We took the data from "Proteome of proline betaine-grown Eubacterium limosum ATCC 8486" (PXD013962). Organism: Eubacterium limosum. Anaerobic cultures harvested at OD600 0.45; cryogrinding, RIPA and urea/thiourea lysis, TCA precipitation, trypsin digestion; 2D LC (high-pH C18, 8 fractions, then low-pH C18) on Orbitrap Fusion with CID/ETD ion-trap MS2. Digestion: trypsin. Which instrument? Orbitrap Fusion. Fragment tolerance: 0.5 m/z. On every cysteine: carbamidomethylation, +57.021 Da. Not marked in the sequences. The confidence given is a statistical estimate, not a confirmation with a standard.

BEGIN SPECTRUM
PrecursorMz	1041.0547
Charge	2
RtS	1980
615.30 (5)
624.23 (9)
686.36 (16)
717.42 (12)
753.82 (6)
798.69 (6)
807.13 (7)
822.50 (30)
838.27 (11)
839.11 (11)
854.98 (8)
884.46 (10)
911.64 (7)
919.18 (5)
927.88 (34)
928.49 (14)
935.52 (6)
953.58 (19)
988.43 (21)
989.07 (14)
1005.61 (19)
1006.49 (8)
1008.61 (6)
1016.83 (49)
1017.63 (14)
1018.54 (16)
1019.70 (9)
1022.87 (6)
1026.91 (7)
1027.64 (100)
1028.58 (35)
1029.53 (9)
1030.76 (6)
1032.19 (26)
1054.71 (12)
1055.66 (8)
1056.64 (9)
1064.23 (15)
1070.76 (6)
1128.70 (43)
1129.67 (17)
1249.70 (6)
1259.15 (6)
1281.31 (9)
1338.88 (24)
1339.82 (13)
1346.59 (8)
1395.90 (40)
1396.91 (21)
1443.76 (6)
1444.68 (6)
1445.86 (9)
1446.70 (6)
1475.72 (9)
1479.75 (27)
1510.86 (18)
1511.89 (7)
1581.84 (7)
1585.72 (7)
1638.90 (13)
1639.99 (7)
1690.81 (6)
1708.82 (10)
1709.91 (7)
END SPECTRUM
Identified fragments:
1027.64 y9
1128.70 y10
1395.90 y13
1028.58 y9 isotope
927.88 y18(2+)
822.50 b9-18
1032.19 p-18(2+)
1338.88 y12
1396.91 y13 isotope
953.58 b10
1510.86 y14
1129.67 y10 isotope
686.36 b7
1339.82 y12 isotope
1638.90 y16
1054.71 b11
884.46 y17(2+)
1708.82 b17
1055.66 b11 isotope
1511.89 y14 isotope
1709.91 b17 isotope
1639.99 y16 isotope
1581.84 y15
1690.81 b17-18
935.52 b10-18
919.18 y18-18(2+)
Proposed sequence: IISEGAN[Deamidated]GPLTPEADEILIK, 0.98
Mods: deamidation on N7
Chemical formula: C92H153N21O33
Theoretical neutral mass: 2080.0940 Da
Explained intensity: 57%
Cleavages seen: 10 of 19
Residues the ladder does not order: P9-L10, P12-I17, L18-K20